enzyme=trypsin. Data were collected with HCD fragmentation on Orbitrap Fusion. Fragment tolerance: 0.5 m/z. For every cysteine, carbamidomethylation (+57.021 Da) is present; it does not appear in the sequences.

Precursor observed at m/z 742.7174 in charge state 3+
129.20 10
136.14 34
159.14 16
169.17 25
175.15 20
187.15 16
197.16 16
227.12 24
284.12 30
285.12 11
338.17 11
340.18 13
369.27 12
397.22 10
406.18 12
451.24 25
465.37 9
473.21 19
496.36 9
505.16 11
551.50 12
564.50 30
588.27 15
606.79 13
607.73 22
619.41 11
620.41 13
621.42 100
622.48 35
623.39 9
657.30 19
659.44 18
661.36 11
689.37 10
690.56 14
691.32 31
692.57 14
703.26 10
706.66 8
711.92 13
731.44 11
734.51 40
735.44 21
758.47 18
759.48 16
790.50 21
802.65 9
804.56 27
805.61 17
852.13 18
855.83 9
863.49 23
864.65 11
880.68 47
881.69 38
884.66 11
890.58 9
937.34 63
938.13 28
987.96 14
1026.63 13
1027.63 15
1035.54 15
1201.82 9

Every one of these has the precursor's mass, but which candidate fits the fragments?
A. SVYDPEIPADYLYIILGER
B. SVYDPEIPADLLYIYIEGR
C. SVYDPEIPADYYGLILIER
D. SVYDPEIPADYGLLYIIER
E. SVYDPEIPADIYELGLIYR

The peptide is SVYDPEIPADIYELGLIYR (E). The b and y ions that match come to 8 for A, 8 for B, 7 for C, 7 for D and 15 for E.

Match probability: 99%
Identified fragments:
ion	m/z
y1	175.15
y2	338.17
y3	451.24
y4	564.50
y5	621.42
y6	734.51
y7	863.49
y8	1026.63
y12 2+	711.92
b2	187.15
b4	465.37
b6	691.32
b7	804.56
b2-H2O	169.17
a2	159.14
Imm-Y	136.14
y5 isotope	622.48
y6 isotope	735.44
b7 isotope	805.61
y7 isotope	864.65